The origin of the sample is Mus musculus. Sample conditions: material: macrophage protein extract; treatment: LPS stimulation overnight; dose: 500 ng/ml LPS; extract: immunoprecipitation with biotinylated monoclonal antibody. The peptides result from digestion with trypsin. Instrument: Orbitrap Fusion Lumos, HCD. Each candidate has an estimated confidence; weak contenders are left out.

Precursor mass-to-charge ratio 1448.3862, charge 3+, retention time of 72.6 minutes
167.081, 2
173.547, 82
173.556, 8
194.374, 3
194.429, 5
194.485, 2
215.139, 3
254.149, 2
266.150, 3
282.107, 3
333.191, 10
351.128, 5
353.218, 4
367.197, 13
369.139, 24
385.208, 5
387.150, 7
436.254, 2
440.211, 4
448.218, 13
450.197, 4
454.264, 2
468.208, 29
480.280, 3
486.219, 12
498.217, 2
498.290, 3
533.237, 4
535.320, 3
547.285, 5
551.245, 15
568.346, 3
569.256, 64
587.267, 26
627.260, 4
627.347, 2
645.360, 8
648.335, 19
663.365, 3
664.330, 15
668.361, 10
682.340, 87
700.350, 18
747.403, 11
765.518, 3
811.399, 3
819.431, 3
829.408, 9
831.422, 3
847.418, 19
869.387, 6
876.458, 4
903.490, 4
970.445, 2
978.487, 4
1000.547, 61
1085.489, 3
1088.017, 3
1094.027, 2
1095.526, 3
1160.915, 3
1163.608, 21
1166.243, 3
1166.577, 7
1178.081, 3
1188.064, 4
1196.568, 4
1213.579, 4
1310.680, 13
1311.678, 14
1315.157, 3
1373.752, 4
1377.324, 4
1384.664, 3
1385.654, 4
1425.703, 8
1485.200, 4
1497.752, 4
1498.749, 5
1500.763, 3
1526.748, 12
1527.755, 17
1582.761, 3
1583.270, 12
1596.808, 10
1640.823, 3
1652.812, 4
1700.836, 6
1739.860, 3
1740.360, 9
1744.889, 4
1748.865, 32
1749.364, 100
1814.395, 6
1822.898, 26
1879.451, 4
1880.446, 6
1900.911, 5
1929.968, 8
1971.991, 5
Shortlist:
1. (fo)-SSPSVTLFPPSSEELETNKATLVC(cam)TITDFYPGVVTVDWK (doubtful, 30%)
2. S(fo)SPSVTLFPPSSEELETNKATLVC(cam)TITDFYPGVVTVDWK (doubtful, 5%)
3. SS(fo)PSVTLFPPSSEELETNKATLVC(cam)TITDFYPGVVTVDWK (doubtful, 5%)
4. another sequence or form (tentative, 60%)
The site of the modification is ambiguous.
Measured neutral mass: 4342.137 Da
Annotated peaks under the best match:
mz,ion
333.191,y2
448.218,y3
547.285,y4
648.335,y5
747.403,y6
903.490,y8
1000.547,y9
1163.608,y10
1310.680,y11
1425.703,y12
1526.748,y13
1900.911,y16
1748.865,y31++
387.150,b4
486.219,b5
587.267,b6
700.350,b7
847.418,b8
1739.860,y31-H2O++
282.107,b3-H2O
369.139,b4-H2O
468.208,b5-H2O
569.256,b6-H2O
682.340,b7-H2O
829.408,b8-H2O
215.139,internal TL
254.149,internal PGV
353.218,internal PGVV
385.208,internal PSVT
454.264,internal PGVVT
498.217,internal PPSSE
498.290,internal PSVTL
627.260,internal PPSSEE
645.360,internal PSVTLF
1311.678,y11 iso1
1527.755,y13 iso1
1740.360,y31-H2O++ iso1
1749.364,y31++ iso1